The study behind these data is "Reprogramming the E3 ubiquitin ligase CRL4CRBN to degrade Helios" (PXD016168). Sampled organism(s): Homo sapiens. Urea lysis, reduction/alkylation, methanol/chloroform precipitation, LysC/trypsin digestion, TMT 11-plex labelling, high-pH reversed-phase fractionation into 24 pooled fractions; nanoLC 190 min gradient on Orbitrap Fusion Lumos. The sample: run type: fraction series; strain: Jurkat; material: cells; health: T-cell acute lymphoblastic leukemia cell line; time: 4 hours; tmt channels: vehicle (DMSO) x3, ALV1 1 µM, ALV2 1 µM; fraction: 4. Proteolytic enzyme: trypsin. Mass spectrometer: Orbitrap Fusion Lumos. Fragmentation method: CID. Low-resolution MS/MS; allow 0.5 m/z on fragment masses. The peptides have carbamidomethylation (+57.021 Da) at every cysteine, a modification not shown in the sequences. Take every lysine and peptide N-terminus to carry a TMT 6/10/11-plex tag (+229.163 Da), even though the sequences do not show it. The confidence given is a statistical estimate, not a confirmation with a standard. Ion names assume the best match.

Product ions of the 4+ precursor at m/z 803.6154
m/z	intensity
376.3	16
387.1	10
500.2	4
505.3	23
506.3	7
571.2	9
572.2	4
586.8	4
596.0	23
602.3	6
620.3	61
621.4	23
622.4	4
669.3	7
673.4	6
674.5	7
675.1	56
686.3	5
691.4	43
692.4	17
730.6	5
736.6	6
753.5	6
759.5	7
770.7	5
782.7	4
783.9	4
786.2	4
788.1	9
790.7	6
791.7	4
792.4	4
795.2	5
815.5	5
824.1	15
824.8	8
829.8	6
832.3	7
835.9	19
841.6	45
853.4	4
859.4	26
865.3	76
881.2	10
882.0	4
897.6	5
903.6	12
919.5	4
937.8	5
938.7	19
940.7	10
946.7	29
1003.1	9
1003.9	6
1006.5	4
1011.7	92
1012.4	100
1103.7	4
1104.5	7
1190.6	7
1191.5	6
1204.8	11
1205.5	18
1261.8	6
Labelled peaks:
y(1)	376.3
y(2)	505.3
y(3)	620.3
y(4)	691.4
y(6)	919.5
y(7)	1006.5
y(9)	1190.6
y(9)(2+)	596.0
b(11)(2+)	759.5
b(12)(2+)	824.1
b(13)(2+)	881.2
b(15)(2+)	1011.7
b(17)(2+)	1103.7
b(19)(2+)	1204.8
y(3)-H2O	602.3
y(4)-H2O	673.4
y(2) isotope	506.3
y(3) isotope	621.4
y(4) isotope	692.4
y(9) isotope	1191.5
Shortlist:
1) QMNENSVTHCSENNM[Oxidation]PSSDLADEK (confidence 0.98)
Bonds covered: 11 of 23; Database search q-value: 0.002; Taxon: Homo sapiens; Residues the ladder does not order: Q1-S11, N14-M15, P16-S17